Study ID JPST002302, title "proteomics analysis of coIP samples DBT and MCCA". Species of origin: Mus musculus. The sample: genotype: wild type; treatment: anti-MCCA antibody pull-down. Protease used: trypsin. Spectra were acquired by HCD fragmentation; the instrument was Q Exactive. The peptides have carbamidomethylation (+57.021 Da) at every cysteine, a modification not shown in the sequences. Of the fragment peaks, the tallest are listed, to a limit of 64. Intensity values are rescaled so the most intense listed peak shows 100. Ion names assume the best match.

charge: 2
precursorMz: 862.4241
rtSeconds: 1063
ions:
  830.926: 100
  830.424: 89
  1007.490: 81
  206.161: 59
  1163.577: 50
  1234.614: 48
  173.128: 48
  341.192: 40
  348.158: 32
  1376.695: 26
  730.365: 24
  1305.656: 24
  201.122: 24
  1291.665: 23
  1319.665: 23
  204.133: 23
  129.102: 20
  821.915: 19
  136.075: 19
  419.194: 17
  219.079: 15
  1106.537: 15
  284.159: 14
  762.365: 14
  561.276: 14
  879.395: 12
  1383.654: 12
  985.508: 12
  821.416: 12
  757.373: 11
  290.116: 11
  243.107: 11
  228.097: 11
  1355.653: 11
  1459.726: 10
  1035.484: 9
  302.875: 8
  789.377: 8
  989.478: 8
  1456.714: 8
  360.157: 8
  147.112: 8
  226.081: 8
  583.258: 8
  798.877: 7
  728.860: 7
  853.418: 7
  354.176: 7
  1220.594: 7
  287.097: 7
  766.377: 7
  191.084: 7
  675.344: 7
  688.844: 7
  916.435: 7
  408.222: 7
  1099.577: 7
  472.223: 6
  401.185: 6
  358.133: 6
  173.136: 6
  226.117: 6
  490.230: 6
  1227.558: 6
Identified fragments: {"y1-H2O": 129.102, "imm. Y": 136.075, "y1": 147.112, "a2": 173.128, "int M(ox)A-CO": 191.084, "b2": 201.122, "y2": 204.133, "int M(ox)A": 219.079, "b3-CH4SO": 284.159, "int M(ox)AA": 290.116, "y3": 341.192, "b3": 348.158, "b4-H2O": 401.185, "b4": 419.194, "b5-H2O": 472.223, "b5": 490.230, "y14++": 688.844, "y15-CH4SO++": 730.365, "y15++": 762.365, "b16++": 789.377, "prec-CH4SO++": 830.424, "prec-CH4SO++ 13C": 830.926, "prec-H2O++": 853.418, "y9-H2O": 989.478, "y9": 1007.490, "b12-CH4SO": 1099.577, "b12": 1163.577, "b13": 1220.594, "y12": 1234.614, "y13": 1305.656, "a14": 1355.653, "y14": 1376.695, "b14": 1383.654, "b15-CH4SO": 1456.714, "y15-CH4SO": 1459.726}
Match: SIM(ox)AAAGVPVVEGYHGK and a sodium ion in place of a proton (+21.982 Da), position not fixed by the fragments
Chance of being right: 0.90
Close rivals: n/a
Protein: Methylcrotonoyl-CoA carboxylase subunit alpha, mitochondrial (Mccc1, Q99MR8) | Position in protein: 164-180 | Organism: Mus musculus | Observed mass: 1722.834 Da